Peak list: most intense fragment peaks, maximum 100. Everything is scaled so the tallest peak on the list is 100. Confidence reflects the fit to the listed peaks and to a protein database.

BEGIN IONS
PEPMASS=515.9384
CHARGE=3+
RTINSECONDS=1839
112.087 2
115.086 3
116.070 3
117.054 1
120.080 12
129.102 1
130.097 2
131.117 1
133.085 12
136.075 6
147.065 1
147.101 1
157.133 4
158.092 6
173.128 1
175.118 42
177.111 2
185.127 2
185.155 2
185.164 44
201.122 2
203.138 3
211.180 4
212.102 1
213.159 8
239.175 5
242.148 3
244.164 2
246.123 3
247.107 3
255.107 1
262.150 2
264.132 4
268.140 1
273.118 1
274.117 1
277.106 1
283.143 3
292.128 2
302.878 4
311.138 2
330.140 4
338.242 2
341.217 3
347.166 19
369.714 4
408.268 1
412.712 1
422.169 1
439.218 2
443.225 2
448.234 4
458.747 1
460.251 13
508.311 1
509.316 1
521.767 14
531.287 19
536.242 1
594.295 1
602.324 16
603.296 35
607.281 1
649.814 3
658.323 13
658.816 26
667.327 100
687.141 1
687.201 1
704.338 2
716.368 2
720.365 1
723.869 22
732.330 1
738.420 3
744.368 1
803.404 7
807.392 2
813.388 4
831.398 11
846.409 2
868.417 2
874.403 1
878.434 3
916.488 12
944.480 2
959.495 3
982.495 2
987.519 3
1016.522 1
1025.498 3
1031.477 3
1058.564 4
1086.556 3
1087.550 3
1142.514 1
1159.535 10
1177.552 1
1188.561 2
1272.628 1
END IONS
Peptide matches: unidentified
Precursor neutral mass: 1544.793 Da

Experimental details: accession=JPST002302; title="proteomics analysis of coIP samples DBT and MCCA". In terms of species, the sample is from Mus musculus. Conditions of this sample: treatment: anti-MCCA antibody pull-down. Digestion enzyme: trypsin. The mass spectrometer used was Q Exactive, with HCD as the fragmentation method.